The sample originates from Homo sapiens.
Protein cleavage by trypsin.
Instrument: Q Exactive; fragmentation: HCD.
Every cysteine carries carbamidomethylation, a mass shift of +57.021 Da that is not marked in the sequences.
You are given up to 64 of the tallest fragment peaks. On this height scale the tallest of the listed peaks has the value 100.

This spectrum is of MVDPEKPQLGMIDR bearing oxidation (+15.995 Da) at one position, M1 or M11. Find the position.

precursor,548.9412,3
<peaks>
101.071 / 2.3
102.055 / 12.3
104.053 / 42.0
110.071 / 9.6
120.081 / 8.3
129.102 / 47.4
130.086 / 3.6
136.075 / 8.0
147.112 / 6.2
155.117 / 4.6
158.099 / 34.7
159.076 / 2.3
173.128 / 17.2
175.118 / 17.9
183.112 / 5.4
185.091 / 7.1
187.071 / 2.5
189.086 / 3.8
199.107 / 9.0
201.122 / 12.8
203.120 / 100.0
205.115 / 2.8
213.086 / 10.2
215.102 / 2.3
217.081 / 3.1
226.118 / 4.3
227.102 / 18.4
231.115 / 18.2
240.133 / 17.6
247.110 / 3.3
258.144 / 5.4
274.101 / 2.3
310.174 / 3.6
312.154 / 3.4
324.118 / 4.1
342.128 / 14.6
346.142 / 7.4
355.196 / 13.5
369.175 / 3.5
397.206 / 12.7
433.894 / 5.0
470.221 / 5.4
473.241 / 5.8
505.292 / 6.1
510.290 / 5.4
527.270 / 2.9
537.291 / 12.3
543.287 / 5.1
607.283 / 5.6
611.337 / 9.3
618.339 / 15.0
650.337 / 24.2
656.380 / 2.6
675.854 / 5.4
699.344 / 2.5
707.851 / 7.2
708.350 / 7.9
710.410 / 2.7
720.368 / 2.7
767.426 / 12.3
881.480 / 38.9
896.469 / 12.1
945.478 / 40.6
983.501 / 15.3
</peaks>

The fragment evidence, b2 at 231.115, y11++ at 650.337 and y8 at 945.478, agrees with M11 but not with M1. Modified at M11: MVDPEKPQLGM(+15.99)IDR.

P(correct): 99%
Fragment matches: 175.118 [y1], 607.283 [y5], 720.368 [y6], 945.478 [y8], 473.241 [y8++], 537.291 [y9++], 650.337 [y11++], 433.894 [y11+++], 707.851 [y12++], 231.115 [b2], 346.142 [b3], 543.287 [y5-CH4SO], 881.480 [y8-CH4SO], 505.292 [y9-CH4SO++], 618.339 [y11-CH4SO++], 675.854 [y12-CH4SO++], 699.344 [y12-NH3++], 203.120 [a2], 312.154 [int(VDP)], 324.118 [int(DPE-H2O)], 342.128 [int(DPE)], 355.196 [int(PEK)], 470.221 [int(DPEK)], 101.071 [immonium Q], 102.055 [immonium E], 104.053 [immonium M], 708.350 [y12++ 13C]